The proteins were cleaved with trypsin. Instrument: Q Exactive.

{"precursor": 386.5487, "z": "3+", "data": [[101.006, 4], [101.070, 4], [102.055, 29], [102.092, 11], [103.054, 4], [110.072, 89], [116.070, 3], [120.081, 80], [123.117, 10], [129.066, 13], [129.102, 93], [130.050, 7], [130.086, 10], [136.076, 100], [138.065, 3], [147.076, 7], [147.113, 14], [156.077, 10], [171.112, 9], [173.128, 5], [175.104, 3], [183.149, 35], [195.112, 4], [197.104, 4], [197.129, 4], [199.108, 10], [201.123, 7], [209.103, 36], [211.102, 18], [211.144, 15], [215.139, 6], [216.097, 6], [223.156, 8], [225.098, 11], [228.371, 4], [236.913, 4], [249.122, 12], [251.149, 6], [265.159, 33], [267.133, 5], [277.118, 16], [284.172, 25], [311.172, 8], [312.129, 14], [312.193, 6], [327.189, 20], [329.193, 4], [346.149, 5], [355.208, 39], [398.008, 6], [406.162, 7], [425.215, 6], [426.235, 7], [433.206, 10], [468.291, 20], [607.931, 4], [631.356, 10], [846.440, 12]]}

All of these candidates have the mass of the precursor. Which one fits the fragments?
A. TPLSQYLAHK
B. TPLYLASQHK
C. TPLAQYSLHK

Candidate A, TPLSQYLAHK.

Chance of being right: 99%
Peak assignments: y1 147.113, y2 284.172, y3 355.208, y4 468.291, y5 631.356, y7 846.440, b2 199.108, b3 312.193, y1-H2O 129.102, y1-NH3 130.086, a2 171.112, int PLSQ 426.235, imm Q 101.070, imm H 110.072, imm Y 136.076